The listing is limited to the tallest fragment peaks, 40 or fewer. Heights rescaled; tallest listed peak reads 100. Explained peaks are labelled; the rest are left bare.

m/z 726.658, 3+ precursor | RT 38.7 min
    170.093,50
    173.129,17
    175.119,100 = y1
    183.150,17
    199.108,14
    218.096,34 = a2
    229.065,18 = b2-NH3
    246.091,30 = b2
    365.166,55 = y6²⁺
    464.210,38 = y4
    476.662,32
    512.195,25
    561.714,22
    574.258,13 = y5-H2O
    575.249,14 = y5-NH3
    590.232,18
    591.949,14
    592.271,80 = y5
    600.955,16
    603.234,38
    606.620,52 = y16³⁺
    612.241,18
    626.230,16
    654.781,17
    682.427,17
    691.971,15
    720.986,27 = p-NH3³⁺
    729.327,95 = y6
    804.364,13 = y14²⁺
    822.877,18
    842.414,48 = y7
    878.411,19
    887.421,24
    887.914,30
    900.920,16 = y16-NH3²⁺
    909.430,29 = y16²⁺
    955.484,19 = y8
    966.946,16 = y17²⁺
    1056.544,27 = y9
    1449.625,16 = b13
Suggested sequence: NMDPLNDNVATLLHQSSDR and a calcium ion in place of two protons (+37.947 Da), position not fixed by the fragments
Confidence in the match: strong, 90%
Precursor neutral mass: 2176.952 Da

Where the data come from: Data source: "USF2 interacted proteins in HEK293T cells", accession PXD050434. Species sampled: Homo sapiens. Sample conditions: strain: HEK293T; material: cells; genotype: overexpression of GFP-USF2; treatment: GFP-Trap pull-down (bait GFP-USF2); extract: GFP-Trap eluate. Proteins were proteolysed with trypsin. Fragmentation: HCD; instrument: Orbitrap Exploris 240.